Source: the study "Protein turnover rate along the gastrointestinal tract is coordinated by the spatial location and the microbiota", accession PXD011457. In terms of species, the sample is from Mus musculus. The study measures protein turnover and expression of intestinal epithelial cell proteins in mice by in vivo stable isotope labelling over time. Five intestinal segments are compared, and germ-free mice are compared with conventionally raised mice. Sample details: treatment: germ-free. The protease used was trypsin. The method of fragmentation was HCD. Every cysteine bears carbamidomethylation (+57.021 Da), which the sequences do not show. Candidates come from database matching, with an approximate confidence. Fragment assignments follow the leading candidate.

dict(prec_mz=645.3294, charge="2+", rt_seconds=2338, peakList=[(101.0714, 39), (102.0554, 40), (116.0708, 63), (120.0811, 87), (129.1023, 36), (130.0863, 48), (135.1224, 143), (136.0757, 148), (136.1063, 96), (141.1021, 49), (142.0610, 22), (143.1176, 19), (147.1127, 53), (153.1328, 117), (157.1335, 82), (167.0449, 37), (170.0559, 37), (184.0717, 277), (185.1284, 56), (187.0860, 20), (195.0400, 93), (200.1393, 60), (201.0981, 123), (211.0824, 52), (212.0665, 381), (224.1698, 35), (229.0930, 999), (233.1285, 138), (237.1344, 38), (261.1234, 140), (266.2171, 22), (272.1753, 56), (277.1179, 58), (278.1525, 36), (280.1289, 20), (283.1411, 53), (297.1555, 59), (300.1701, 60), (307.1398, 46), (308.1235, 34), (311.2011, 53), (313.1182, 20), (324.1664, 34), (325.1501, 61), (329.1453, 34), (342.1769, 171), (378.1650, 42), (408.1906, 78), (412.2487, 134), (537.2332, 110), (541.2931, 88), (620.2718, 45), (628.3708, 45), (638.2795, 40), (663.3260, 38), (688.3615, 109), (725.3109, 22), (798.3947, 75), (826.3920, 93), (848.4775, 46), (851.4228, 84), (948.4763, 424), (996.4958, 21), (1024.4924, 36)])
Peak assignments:
| m/z | ion |
|---|---|
| 153.1328 | y1 |
| 224.1698 | y2 |
| 311.2011 | y3 |
| 412.2487 | y4 |
| 541.2931 | y5 |
| 688.3615 | y6 |
| 851.4228 | y7 |
| 948.4763 | y8 |
| 229.0930 | b2 |
| 342.1769 | b3 |
| 135.1224 | y1-H2O |
| 136.1063 | y1-NH3 |
| 211.0824 | b2-H2O |
| 212.0665 | b2-NH3 |
| 324.1664 | b3-H2O |
| 325.1501 | b3-NH3 |
| 201.0981 | a2 |
| 233.1285 | internal PY-CO |
| 261.1234 | internal PY |
| 277.1179 | internal FE |
| 378.1650 | internal FET |
| 408.1906 | internal PYF |
| 537.2332 | internal PYFE |
| 638.2795 | internal PYFET |
| 725.3109 | internal PYFETS |
| 102.0554 | Imm-E |
| 120.0811 | Imm-F |
| 136.0757 | Imm-Y |
Plausible peptides:
1) NNIPYFETSAK[Label:13C(6)]: 99%
Modifications: a heavy SILAC label on K11
Monoisotopic mass: 1288.6395 Da
Error: +3.7 ppm
Share of listed intensity explained: 68%
Organism: Mus musculus
Observed mass: 1288.644 Da
Order not shown by the fragments: none